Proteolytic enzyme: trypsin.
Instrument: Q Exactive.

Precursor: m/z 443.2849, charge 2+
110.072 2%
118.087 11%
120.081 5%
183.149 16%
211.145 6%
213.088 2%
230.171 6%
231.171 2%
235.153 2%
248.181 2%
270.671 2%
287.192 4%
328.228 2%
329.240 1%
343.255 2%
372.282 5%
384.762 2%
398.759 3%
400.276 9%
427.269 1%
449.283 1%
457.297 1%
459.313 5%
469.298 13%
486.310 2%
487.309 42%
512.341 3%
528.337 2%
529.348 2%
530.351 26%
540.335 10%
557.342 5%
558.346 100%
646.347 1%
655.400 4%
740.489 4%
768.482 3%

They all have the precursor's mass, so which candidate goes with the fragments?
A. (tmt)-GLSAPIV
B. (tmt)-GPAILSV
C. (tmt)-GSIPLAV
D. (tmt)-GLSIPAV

A fits best.

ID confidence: secure, 99%
Marked peaks: 118.09 = y1; 183.15 = internal PI-CO; 211.15 = internal PI; 230.17 = intact tag; 231.17 = y2; 287.19 = b1; 328.23 = y3; 372.28 = a2; 400.28 = b2; 459.31 = a3; 469.30 = b3-H2O; 487.31 = b3; 530.35 = a4; 540.34 = b4-H2O; 558.35 = b4; 655.40 = b5; 740.49 = a6; 768.48 = b6